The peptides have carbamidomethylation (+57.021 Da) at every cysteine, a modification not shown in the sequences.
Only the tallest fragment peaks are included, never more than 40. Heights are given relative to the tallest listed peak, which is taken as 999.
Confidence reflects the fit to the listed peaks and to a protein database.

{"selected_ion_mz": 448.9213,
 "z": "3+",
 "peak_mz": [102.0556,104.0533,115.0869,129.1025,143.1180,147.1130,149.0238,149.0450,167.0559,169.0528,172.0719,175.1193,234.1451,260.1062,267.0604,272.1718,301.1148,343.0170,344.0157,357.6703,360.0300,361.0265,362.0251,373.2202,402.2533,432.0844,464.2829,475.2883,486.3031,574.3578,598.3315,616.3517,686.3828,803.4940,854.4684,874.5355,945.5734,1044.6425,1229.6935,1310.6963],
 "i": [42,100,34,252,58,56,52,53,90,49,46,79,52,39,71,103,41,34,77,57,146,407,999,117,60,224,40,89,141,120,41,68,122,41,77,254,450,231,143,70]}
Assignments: 945.5734 is y10, 874.5355 is y9, 129.1025 is y1-H2O, 1044.6425 is y11, 574.3578 is y6, 475.2883 is y5, 402.2533 is y8++, 147.1130 is y1, 234.1451 is y2, 172.0719 is b2, 102.0556 is imm. E, 301.1148 is b3, 803.4940 is y8, 464.2829 is y10-H2O++
Call: NGEVAATKVGALSK (prob. 99%)
Precursor mass error: +0.9 ppm; Share of listed intensity explained: 34%; Backbone bonds with an ion: 9 of 13; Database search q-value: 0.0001; Protein's organism: Escherichia coli; Observed mass: 1343.742 Da; Order not shown by the fragments: N1-G2, T7-K8, G10-L12

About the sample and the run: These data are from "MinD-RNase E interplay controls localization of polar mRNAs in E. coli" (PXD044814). Sample source (organism): Escherichia coli. Conditions of this sample: strain: chi1488 (minicell-producing); material: minicells (cell poles); extract: anti-GFP pull-down of MS2-GFP-bound RNA, on-bead tryptic digest. Proteins were proteolysed with trypsin. Recorded on Q Exactive Plus. Peaks come from MaxQuant's processed lists, in which most multiply charged fragments are given as 1+.